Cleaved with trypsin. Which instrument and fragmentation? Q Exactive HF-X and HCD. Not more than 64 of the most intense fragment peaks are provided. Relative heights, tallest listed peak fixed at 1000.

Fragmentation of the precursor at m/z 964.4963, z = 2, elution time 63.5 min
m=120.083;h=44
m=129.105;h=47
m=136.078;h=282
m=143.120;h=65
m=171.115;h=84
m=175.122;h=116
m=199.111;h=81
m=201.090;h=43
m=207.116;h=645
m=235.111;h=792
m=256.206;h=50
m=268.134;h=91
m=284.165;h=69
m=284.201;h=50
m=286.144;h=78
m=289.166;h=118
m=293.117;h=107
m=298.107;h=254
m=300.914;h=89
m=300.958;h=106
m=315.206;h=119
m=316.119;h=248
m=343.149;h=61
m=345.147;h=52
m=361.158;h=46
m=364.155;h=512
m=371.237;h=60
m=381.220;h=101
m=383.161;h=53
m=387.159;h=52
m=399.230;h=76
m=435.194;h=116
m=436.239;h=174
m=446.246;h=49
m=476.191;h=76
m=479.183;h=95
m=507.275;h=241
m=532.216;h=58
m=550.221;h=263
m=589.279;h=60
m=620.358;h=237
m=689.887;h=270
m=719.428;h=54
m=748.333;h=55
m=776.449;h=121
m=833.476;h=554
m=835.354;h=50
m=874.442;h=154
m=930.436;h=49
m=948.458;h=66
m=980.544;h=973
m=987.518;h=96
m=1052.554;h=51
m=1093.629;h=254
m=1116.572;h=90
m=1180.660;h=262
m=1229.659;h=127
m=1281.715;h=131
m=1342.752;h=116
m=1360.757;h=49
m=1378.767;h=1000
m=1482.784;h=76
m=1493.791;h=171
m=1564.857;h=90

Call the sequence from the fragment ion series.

The precursor m/z of 964.4963 at charge 2+ translates to a neutral mass of 1926.978 Da.

The y ladder begins at 19.018 (water plus a proton) and is read from the C-terminus:
y1 175.122: +156.104 = R
y2 289.166: +114.044 = N
y3 436.239: +147.073 = F
y4 507.275: +71.036 = A
y5 620.358: +113.083 = L/I
y6 719.428: +99.070 = V
y7 776.449: +57.021 = G
y8 833.476: +57.027 = G
y9 980.544: +147.068 = F
y10 1093.629: +113.085 = L/I
y11 1180.660: +87.031 = S
y12 1281.715: +101.055 = T
y13 1378.767: +97.052 = P
y14 1493.791: +115.024 = D
Difference between MH+ and the last y ion: 434.19 = a stretch of undetermined residues

From the N-terminus, the b series, with one proton (1.007) as its origin:
b2 235.111: +234.104 = perhaps A + Y, or F + S, or H + P (order unknown)
b3 364.155: +129.044 = E
b4 435.194: +71.039 = A
b5 550.221: +115.027 = D
b ion 835.354: +285.133 = perhaps E + R, or V + W (order unknown)

Partial sequence: [234.104 Da]EADPTSLFGGVLAFNR. L is written for L/I.

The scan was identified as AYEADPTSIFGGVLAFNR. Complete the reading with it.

- AY: calculated 234.100, observed 234.104
Total: 1926.948 Da calculated, 1926.978 Da from the precursor.

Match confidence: very high, 99%
Peak identities: {"immonium F": 120.083, "immonium Y": 136.078, "internal PT-CO": 171.115, "y1": 175.122, "internal PT": 199.111, "internal EA": 201.090, "a2": 207.116, "b2": 235.111, "internal PTS-H2O": 268.134, "internal VLA": 284.201, "internal PTS": 286.144, "y2": 289.166, "internal YE": 293.117, "internal EAD-H2O": 298.107, "internal EAD": 316.119, "b3": 364.155, "internal PTSI": 399.230, "b4": 435.194, "y3": 436.239, "internal LAFN": 446.246, "internal YEAD": 479.183, "y4": 507.275, "b5-H2O": 532.216, "b5": 550.221, "y5": 620.358, "y13 2+": 689.887, "y6": 719.428, "y7": 776.449, "y8": 833.476, "b8": 835.354, "b9-H2O": 930.436, "y9": 980.544, "y10": 1093.629, "y11": 1180.660, "y12": 1281.715, "y13-H2O": 1360.757, "y13": 1378.767, "y14": 1493.791}